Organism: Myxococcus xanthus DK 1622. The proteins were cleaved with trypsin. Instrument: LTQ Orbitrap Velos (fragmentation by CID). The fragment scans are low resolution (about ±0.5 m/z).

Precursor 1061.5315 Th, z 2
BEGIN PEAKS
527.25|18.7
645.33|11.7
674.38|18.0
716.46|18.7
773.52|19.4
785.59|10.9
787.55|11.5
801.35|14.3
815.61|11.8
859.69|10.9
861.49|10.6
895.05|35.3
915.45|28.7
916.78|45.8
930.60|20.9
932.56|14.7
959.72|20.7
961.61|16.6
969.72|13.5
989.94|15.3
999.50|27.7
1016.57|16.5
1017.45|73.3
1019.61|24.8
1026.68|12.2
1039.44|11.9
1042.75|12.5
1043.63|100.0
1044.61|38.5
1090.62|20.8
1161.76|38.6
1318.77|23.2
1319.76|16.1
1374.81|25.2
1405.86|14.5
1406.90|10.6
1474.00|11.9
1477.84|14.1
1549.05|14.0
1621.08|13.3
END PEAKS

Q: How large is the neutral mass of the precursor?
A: That works out to 2121.048 Da: (m/z − 1.00728) × 2.

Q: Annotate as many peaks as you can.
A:
- y6, 645.33
- y7, 716.46
- y18++, 895.05
- y9-NH3, 915.45
- y19++, 930.60
- y9, 932.56
- b9, 961.61
- y10, 1019.61
- y11, 1090.62
- y12, 1161.76
- y14, 1374.81
- y15, 1474.00
- b15, 1477.84

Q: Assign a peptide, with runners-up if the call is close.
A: DFAPAFVNVAASDTAAANTIR
Reliability: 0.99

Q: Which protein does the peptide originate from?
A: Putative lipoprotein MlpA (mlpA, P38371), residues 124 to 144; it is shared, with other genes numbering 1.

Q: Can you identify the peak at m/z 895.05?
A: For m/z 895.05, the assignment is y18++: the last 18 residues (PAFVNVAASDTAAANTIR), charge 2+.